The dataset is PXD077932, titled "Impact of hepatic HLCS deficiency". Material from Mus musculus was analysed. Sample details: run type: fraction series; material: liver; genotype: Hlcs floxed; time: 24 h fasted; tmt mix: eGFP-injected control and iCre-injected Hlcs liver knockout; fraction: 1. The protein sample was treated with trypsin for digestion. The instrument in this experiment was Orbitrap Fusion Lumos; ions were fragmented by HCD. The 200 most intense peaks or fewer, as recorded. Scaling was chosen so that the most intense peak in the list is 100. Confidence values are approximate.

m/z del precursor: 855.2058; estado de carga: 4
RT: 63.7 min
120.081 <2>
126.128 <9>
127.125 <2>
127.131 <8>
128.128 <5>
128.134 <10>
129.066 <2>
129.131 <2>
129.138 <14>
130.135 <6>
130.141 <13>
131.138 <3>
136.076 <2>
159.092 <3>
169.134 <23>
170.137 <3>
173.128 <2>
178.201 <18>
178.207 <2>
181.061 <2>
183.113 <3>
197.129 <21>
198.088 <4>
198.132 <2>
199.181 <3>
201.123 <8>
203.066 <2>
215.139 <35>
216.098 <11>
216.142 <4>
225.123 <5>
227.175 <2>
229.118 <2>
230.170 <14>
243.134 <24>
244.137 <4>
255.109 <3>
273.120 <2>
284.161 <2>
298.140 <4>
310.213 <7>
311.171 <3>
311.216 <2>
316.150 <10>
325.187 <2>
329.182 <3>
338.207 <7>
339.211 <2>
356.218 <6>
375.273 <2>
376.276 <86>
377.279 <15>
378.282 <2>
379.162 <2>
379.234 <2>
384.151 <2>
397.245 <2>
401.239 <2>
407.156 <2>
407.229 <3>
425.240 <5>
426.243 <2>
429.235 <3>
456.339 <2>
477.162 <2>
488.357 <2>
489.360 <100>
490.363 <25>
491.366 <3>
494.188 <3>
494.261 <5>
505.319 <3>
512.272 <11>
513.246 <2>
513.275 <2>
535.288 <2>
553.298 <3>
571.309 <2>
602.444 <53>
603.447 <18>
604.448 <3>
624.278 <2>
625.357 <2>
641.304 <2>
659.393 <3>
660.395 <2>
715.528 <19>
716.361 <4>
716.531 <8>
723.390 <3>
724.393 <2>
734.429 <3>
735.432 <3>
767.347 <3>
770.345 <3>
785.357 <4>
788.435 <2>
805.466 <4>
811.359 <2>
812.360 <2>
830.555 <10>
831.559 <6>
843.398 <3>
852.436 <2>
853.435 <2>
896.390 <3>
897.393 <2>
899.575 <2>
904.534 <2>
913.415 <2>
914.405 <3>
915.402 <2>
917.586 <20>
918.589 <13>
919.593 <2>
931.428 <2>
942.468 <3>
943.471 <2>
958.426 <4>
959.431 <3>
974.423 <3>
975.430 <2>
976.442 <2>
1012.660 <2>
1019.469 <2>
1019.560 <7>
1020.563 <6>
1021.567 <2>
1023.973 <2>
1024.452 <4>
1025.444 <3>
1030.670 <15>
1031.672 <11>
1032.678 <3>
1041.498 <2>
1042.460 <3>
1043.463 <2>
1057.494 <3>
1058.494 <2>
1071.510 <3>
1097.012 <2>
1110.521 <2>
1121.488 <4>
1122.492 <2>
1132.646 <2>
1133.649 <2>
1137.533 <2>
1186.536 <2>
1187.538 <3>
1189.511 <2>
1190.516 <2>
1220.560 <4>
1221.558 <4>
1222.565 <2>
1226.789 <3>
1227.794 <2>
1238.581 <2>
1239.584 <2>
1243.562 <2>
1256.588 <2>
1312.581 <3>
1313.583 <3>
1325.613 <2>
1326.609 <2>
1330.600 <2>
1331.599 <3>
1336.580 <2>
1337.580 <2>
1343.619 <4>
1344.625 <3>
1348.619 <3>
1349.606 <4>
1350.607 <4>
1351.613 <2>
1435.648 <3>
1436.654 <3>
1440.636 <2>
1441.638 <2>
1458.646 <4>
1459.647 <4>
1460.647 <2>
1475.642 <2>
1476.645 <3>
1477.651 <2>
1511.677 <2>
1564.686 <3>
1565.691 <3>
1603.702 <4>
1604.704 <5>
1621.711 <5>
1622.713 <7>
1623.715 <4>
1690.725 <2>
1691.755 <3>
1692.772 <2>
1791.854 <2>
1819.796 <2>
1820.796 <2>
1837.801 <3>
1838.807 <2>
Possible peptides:
1. EILSQYDSTIQEHFVEGSQPVLSDLLLK[TMT6plex] | fairly confident, 90%
Formula: C151[13C]4H246N35[15N]O50
Calculated monoisotopic mass: 3416.7918 Da
Precursor error: +0.7 ppm
Matched intensity: 71%
Observed mass: 3416.794 Da
Residues the ladder does not order: E1-I2, S4-Q5, Y6-Q19, P20-V21
Matched peaks: 376.276 (y1), 489.360 (y2), 602.444 (y3), 715.528 (y4), 830.555 (y5), 917.586 (y6), 1030.670 (y7), 1226.789 (y9), 243.134 (b2), 356.218 (b3), 571.309 (b5), 899.575 (y6-H2O), 1012.660 (y7-H2O), 805.466 (y13-H2O 2+), 225.123 (b2-H2O), 338.207 (b3-H2O), 425.240 (b4-H2O), 553.298 (b5-H2O), 716.361 (b6-H2O), 1019.469 (b9-H2O), 1023.973 (b18-NH3 2+), 1343.619 (b24-NH3 2+), 215.139 (a2), 169.134 (int. PV-CO), 173.128 (int. LS-CO), 183.113 (int. LS-H2O), 197.129 (int. PV), 198.088 (int. SQ-H2O), 199.181 (int. IL-CO), 201.123 (int. LS), 203.066 (int. DS), 216.098 (int. SQ), 227.175 (int. IL), 229.118 (int. VE), 255.109 (int. GSQ-H2O), 273.120 (int. GSQ), 298.140 (int. LSD-H2O), 310.213 (int. PVL), 311.171 (int. LSQ-H2O), 316.150 (int. LSD), 325.187 (int. QPV), 329.182 (int. LSQ), 379.162 (int. SQY), 397.245 (int. PVLS), 407.156 (int. QYD), 429.235 (int. LSDL), 494.188 (int. SQYD), 512.272 (int. PVLSD), 513.246 (int. EHFV), 625.357 (int. PVLSDL), 120.081 (imm F), 136.076 (imm Y), 230.170 (whole tag), 126.128 (reporter), 127.125 (reporter), 127.131 (reporter), 128.128 (reporter), 128.134 (reporter), 129.131 (reporter), 129.138 (reporter), 130.135 (reporter), 130.141 (reporter), 131.138 (reporter), 170.137 (int. PV-CO isotope), 198.132 (int. PV isotope), 216.142 (a2 isotope), 244.137 (b2 isotope), 311.216 (int. PVL isotope), 339.211 (b3-H2O isotope), 377.279 (y1 isotope), 378.282 (y1 2nd isotope), 426.243 (b4-H2O isotope), 490.363 (y2 isotope), 491.366 (y2 2nd isotope), 513.275 (int. PVLSD isotope), 603.447 (y3 isotope), 604.448 (y3 2nd isotope), 716.531 (y4 isotope), 831.559 (y5 isotope), 918.589 (y6 isotope), 919.593 (y6 2nd isotope), 1031.672 (y7 isotope), 1032.678 (y7 2nd isotope), 1227.794 (y9 isotope)